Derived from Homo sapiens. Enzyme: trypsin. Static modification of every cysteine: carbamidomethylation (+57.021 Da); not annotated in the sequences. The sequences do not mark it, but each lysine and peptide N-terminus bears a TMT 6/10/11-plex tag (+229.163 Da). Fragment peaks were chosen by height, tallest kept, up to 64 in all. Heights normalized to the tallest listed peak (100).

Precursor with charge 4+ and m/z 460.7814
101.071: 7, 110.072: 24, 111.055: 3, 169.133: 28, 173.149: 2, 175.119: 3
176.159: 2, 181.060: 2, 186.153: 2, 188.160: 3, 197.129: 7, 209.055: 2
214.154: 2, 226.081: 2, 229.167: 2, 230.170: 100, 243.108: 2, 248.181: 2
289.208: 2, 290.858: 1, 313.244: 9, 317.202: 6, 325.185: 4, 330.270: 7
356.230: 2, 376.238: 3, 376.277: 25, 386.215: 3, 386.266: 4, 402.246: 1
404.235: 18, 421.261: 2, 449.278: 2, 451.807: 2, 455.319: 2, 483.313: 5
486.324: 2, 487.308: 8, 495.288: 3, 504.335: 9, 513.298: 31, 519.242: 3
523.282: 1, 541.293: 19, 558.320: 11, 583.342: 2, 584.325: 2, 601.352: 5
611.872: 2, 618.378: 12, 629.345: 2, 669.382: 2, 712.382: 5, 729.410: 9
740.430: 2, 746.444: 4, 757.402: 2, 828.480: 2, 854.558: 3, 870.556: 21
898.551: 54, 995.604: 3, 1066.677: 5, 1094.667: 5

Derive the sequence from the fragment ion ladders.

Precursor: m/z 460.7814; charge: 4+; neutral mass: 1839.096 Da.

y fragments, read from the C-terminus, starting with one water and one proton (19.018):
y1 376.277: +357.259 = K(+229.16)
y2 504.335: +128.058 = Q
y3 618.378: +114.043 = N
MH+ minus the last y ion: 1221.73 = residues not identified by this step

The b series is read from the N-terminus and starts from a proton (1.007):
b1 317.202: +316.195 = S with the terminal +229.16
b2 404.235: +87.033 = S
b3 541.293: +137.058 = H
b4 898.551: +357.258 = K(+229.16)
b5 995.604: +97.053 = P
b6 1094.667: +99.063 = V

Joining the ladders at b 1094.667 and y 618.378: 128.07 = Q

Match: SSHKPVQNQK, calculated mass 1839.094 Da.

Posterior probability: 0.99
Fragment matches:
230.170,tag ion
898.551,b4
513.298,a3
169.133,internal-PV-28
376.277,y1
110.072,imm H
870.556,a4
541.293,b3
404.235,b2
618.378,y3
729.410,y4-17
504.335,y2
487.308,y2-17
101.071,imm Q
197.129,internal-PV
317.202,b1
1066.677,a6
601.352,y3-17
1094.667,b6
325.185,internal-PVQ
995.604,b5
376.238,a2
486.324,y2-18
455.319,internal-KP
611.872,b7(2+)
243.108,internal-QN
289.208,a1
828.480,y5-17
523.282,b3-18